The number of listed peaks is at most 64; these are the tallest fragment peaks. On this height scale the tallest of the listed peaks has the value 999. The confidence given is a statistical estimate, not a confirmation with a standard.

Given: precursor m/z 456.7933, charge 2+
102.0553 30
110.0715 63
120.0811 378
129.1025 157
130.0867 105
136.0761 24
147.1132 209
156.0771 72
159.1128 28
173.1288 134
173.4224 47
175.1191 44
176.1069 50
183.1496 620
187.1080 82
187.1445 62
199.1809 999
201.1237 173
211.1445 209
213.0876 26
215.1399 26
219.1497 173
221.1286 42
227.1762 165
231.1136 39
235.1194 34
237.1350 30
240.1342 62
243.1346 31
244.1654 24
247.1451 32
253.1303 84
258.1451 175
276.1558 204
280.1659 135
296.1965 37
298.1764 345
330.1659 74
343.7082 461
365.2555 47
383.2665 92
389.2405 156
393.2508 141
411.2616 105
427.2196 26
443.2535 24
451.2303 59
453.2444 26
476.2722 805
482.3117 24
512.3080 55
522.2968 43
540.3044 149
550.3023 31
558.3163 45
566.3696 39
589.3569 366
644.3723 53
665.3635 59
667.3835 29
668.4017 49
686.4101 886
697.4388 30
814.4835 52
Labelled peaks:
m/z 102.0553: Imm-E
m/z 129.1025: y1-H2O
m/z 130.0867: y1-NH3
m/z 147.1132: y1
m/z 173.1288: IS-CO internal
m/z 183.1496: LP-CO internal
m/z 199.1809: a2
m/z 201.1237: IS internal
m/z 211.1445: LP internal
m/z 215.1399: LE-CO internal
m/z 227.1762: b2
m/z 243.1346: LE internal
m/z 258.1451: y2-H2O
m/z 276.1558: y2
m/z 280.1659: PIS-H2O internal
m/z 298.1764: PIS internal
m/z 330.1659: SLE internal
m/z 343.7082: y6^2+
m/z 389.2405: y3
m/z 411.2616: LPIS internal
m/z 443.2535: ISLE internal
m/z 476.2722: y4
m/z 540.3044: PISLE internal
m/z 589.3569: y5
m/z 668.4017: y6-H2O
m/z 686.4101: y6
Shortlist:
1. LLPISLEK - very strong
Modified residues: none
Formula: C43H77N9O12
Calculated mass: 911.5692 Da
Mass error: +3.2 ppm
Order not shown by the fragments: none

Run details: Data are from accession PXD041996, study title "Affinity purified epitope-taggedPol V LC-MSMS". The sample analysed here came from Arabidopsis thaliana. Conditions of this sample: strain: T87 cell line; material: cultured cells; genotype: stably expressing 3xFLAG-10xHis-NRPE1 and GFP; extract: anti-FLAG affinity purified Pol V complex; medium: JPL3 medium. Digestion was done with trypsin. The mass spectrometer used was Q Exactive, with HCD as the fragmentation method.